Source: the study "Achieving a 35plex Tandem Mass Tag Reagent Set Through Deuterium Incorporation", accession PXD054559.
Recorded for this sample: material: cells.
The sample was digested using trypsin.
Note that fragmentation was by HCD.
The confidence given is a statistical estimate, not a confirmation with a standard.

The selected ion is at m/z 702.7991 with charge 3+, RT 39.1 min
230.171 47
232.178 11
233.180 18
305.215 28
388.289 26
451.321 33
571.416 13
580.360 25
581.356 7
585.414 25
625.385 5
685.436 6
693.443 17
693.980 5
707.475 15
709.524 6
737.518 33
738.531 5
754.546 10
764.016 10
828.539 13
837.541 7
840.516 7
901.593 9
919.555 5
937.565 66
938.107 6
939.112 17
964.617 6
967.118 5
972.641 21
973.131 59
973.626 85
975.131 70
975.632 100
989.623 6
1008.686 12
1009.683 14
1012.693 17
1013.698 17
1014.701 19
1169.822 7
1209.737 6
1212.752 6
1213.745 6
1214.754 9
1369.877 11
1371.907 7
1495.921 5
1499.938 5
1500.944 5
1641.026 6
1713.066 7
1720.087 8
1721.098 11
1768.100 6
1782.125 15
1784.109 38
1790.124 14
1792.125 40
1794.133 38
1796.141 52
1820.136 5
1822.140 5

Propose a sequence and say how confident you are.
[TMTpro]-K[TMTpro]K[TMTpro]PFIEK[TMTpro] (confidence 99%)

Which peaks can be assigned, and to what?
305.215 cleaved tag; 451.321 y1+; 580.360 y2+; 585.414 b2++; 685.436 y6++; 693.443 y3+; 707.475 b4++; 709.524 a1+; 737.518 b1+; 764.016 b5++; 828.539 b6++; 840.516 y4+; 919.555 y5-H2O+; 937.565 y5+; 1169.822 b2+; 1369.877 y6+

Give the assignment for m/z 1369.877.
m/z 1369.877, ion y6+, the last 6 residues (KPFIEK), charge 1+.